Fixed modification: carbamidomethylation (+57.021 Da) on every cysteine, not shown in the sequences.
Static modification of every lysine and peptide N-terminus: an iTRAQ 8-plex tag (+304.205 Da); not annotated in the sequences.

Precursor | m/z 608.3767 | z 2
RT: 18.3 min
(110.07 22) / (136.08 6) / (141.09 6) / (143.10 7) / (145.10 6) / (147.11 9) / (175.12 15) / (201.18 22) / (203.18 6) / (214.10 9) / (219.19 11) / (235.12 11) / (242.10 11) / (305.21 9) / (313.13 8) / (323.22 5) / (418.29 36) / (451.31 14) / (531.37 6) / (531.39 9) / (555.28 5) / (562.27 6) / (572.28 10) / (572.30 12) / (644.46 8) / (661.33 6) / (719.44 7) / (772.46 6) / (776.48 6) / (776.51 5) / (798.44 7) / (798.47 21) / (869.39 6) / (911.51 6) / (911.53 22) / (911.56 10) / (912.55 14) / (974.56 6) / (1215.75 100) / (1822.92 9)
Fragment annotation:
1215.75	parent
418.29	b(1)
110.07	immonium H
798.47	y(6)
175.12	y(1)
572.30	y(4)
531.39	b(2)
644.46	b(3)
136.08	immonium Y
Rank 1: LLLPHYR [90%]
Matched intensity: 46%
Observed mass: 1214.739 Da
Residues the ladder does not order: P4-Y6

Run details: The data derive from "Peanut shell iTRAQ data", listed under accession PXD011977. Sample: Arachis hypogaea. The sample: run type: fraction series; material: shell; extract: high-pH reversed-phase peptide fraction; itraq channels: mixed treatment conditions. The peptides come from proteins digested with trypsin. Which instrument? TripleTOF 5600.